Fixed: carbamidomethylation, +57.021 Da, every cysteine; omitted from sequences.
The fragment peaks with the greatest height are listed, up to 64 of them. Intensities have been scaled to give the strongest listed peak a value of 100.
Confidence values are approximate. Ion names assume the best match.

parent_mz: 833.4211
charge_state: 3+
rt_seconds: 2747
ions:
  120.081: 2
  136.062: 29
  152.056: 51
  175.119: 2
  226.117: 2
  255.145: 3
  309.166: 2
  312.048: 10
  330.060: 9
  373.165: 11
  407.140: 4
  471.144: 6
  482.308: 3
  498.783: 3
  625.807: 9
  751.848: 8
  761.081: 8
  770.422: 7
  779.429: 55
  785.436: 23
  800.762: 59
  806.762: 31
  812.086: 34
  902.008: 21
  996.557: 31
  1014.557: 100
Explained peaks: 175.12 = y1 +R, 482.31 = y4 +PIP, 996.56 = y10, 498.78 = y10++, 902.01 = y19++, 1014.56 = y21++ +PQ, 471.14 = b3 +M[Oxidation]RS[Phospho], 751.85 = b14++, 255.15 = y2-NH3, 373.17 = b3-H3PO4, 407.14 = b3-CH4SO, 800.76 = precursor-H3PO4+++, 812.09 = precursor-CH4SO+++, 226.12 = internal PQ, 120.08 = immonium F
Candidate sequences: {"M[Oxidation]RS[Phospho]PQPARPGSAAVPGAAFAPIPR": "tentative"}

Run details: This sample is of Homo sapiens origin. The sample: material: cancer cell line. The proteins were cleaved with trypsin. Mass spectrometer used: Q Exactive Plus.